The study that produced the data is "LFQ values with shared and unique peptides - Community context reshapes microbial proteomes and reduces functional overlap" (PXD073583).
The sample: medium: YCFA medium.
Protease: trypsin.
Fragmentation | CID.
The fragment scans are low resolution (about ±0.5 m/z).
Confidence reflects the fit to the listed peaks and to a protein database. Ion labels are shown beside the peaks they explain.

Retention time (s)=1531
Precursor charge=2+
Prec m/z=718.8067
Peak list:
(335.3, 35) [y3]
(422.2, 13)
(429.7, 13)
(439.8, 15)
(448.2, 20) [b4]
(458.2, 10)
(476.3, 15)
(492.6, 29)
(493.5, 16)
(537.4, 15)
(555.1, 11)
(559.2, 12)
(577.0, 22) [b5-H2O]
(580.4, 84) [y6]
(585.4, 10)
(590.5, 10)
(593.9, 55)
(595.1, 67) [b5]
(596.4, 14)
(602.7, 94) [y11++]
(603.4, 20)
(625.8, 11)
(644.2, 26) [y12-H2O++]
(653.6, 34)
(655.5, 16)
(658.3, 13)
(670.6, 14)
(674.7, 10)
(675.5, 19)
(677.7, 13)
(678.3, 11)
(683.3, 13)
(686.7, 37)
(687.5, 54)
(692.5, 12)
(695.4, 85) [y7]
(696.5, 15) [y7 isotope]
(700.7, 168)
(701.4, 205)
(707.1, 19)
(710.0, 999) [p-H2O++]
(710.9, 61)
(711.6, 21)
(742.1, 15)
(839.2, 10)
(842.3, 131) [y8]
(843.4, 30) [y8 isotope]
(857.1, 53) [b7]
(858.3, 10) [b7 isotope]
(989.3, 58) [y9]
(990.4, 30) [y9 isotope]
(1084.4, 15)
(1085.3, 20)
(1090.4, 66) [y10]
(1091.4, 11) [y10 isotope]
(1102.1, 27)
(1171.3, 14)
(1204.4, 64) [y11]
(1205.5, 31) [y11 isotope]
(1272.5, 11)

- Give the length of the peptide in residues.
  Number of residues: 13.

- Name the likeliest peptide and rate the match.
  MTNTM[Oxidation]FDSGTSTK
P(correct): 99%
Also possible: n/a

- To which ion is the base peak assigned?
  The peak at m/z 710.0 is the ion p-H2O++, which here means the whole peptide after loss of water.